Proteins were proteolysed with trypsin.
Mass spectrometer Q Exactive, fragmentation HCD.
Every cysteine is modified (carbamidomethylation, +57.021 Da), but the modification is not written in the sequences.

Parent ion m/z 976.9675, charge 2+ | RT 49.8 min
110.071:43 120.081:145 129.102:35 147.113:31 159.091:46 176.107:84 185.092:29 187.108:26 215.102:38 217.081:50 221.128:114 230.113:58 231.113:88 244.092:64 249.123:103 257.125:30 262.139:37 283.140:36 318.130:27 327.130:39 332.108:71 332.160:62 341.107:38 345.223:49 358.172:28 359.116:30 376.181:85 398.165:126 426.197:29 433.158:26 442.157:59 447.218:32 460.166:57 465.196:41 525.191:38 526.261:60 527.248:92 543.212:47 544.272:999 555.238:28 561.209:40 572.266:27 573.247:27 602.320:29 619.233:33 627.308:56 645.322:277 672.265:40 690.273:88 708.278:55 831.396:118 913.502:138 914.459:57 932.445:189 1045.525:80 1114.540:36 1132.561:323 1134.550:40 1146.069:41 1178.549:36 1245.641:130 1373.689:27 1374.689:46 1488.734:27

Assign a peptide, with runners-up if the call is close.
  FTTDDGAISLTWTPANDK | 0.99

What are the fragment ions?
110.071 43 ?
120.081 145 immonium F
129.102 35 y1-H2O
147.113 31 y1
159.091 46 immonium W
176.107 84 ?
185.092 29 ?
187.108 26 ?
215.102 38 ?
217.081 50 int TD
221.128 114 a2
230.113 58 ?
231.113 88 b2-H2O
244.092 64 int DGA
249.123 103 b2
257.125 30 ?
262.139 37 y2
283.140 36 int PAN
318.130 27 int TTD
327.130 39 ?
332.108 71 int TDD
332.160 62 b3-H2O
341.107 38 ?
345.223 49 ?
358.172 28 y3-H2O
359.116 30 int DDGA
376.181 85 y3
398.165 126 int PAND
426.197 29 ?
433.158 26 int TTDD
442.157 59 ?
447.218 32 y4
460.166 57 ?
465.196 41 b4
525.191 38 ?
526.261 60 y5-H2O
527.248 92 y5-NH3
543.212 47 ?
544.272 999 y5
555.238 28 ?
561.209 40 ?
572.266 27 ?
573.247 27 ?
602.320 29 ?
619.233 33 b6-H2O
627.308 56 y6-H2O
645.322 277 y6
672.265 40 ?
690.273 88 b7-H2O
708.278 55 b7
831.396 118 y7
913.502 138 ?
914.459 57 ?
932.445 189 y8
1045.525 80 y9
1114.540 36 y10-H2O
1132.561 323 y10
1134.550 40 ?
1146.069 41 ?
1178.549 36 ?
1245.641 130 y11
1373.689 27 y13
1374.689 46 ?
1488.734 27 y14

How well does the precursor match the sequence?
+2.1 ppm, based on a calculated m/z of 976.9654.

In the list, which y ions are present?
y1, y2, y3, y4, y5, y6, y7, y8, y9, y10, y11, y13 and y14.

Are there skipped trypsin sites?
None were missed.

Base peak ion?
m/z 544.272 = y5; the last 5 residues (PANDK), charge 1+.